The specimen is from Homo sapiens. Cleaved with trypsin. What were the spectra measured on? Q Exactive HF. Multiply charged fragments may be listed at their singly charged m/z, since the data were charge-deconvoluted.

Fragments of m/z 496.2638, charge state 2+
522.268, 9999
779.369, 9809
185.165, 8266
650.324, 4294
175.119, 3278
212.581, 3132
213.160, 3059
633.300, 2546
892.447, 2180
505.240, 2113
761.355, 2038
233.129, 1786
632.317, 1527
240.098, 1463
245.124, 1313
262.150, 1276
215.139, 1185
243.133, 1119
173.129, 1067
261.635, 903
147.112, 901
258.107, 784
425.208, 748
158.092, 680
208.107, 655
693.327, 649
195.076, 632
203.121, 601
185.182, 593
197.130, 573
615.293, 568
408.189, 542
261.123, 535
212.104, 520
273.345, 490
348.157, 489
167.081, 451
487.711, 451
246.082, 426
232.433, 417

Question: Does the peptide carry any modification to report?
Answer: None.

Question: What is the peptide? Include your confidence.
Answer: VLEQPYSR, high

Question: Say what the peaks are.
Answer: y(1)-NH3 = 158.092, y(1) = 175.119, a(2) = 185.165, b(2) = 213.160, internal-LE-CO = 215.139, internal-PY-CO = 233.129, internal-EQ-H2O = 240.098, internal-LE = 243.133, y(2)-NH3 = 245.124, internal-EQ = 258.107, internal-PY = 261.123, y(4) 2+ = 261.635, y(2) = 262.150, internal-PYS = 348.157, y(3)-NH3 = 408.189, y(3) = 425.208, y(4)-NH3 = 505.240, y(4) = 522.268, y(5)-H2O = 632.317, y(5)-NH3 = 633.300, y(5) = 650.324, y(6)-H2O = 761.355, y(6) = 779.369, y(7) = 892.447

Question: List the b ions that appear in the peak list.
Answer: b2.

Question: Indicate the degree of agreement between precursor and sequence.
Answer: Theory gives m/z 496.2640; the error is then -0.4 ppm.

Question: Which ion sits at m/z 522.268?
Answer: The signal at m/z 522.268 is annotated y(4): the last 4 residues (PYSR), charge 1+.